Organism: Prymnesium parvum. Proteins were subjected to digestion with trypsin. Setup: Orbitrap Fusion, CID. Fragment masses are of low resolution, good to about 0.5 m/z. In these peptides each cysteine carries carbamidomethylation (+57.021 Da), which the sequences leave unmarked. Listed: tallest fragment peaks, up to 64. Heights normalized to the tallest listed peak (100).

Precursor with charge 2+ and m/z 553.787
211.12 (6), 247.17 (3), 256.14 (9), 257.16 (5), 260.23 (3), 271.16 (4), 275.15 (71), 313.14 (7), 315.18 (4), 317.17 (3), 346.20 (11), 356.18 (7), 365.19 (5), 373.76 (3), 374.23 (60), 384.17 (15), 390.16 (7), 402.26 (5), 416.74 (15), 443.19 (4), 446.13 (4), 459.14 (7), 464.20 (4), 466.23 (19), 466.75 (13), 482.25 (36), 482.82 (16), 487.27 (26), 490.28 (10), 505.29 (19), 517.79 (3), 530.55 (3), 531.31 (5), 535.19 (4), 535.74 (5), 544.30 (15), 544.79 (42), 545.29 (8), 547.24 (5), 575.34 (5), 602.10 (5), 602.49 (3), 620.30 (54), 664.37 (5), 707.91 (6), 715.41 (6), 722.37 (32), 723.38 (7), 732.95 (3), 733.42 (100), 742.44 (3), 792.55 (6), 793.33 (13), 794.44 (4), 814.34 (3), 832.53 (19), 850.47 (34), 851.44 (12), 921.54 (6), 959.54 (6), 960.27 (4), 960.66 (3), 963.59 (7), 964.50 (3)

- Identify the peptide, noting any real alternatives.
  - [Formyl]-VFVIDDDKK: 90%

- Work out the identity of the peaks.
  247.17: a2, 275.15: b2 or y2, 346.20: a3, 356.18: b3-H2O, 374.23: b3, 390.16: y3, 416.74: y7++, 487.27: b4, 490.28: y8++, 505.29: y4, 544.79: precursor-H2O++, 620.30: y5, 715.41: y6-H2O, 733.42: y6, 814.34: b7-H2O, 832.53: y7